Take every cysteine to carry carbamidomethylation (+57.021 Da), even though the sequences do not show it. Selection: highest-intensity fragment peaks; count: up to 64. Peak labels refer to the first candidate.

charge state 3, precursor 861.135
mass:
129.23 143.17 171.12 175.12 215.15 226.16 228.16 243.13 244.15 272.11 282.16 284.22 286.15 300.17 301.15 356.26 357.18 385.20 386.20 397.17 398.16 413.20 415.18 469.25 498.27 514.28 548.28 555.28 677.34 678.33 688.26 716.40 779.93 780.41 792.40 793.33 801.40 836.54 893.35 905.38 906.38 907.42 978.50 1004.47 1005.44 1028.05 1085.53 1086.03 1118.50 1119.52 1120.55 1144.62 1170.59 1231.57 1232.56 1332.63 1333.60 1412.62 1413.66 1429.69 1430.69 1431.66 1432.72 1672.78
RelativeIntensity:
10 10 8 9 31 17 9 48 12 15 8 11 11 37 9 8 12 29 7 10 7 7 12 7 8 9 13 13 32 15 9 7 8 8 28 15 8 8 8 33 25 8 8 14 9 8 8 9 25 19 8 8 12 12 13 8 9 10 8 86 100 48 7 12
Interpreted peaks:
175.12 → y1 +R
548.28 → y4 +EML
677.34 → y5 +E
792.40 → y6 +D
397.17 → y6 2+
905.38 → y7 +I
1004.47 → y8 +V
1118.50 → y9 +N
1231.57 → y10 +L
1332.63 → y11 +T
1429.69 → y12 +P
836.54 → y14 2+ +NK
978.50 → y17 2+ +GLI
1028.05 → y18 2+ +V
1085.53 → y19 2+ +D
1170.59 → y21 2+ +GI
243.13 → b2 +LE
300.17 → b3 +G
413.20 → b4 +I
282.16 → b3-H2O
215.15 → a2
272.11 → a3
385.20 → a4
678.33 → y5 iso1
793.33 → y6 iso1
1005.44 → y8 iso1
1119.52 → y9 iso1
Call: LEGIDVGLINKPTLNVIDEEMLR
Confidence: 99%
Runners-up: n/a
Modifications: none
Calculated monoisotopic mass: 2580.3833 Da
Cleavages seen: 16 of 22
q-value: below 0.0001
Source protein: Transketolase-like (Tery_0721, Q118C1)
Position in protein: 541-563
Species: Trichodesmium erythraeum

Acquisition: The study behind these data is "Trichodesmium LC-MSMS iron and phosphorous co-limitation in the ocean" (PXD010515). The sample comes from Trichodesmium erythraeum IMS101. Proteins were cut into peptides with trypsin. The measurements were made on Orbitrap Fusion. MS2 resolution: low (0.5 m/z tolerance).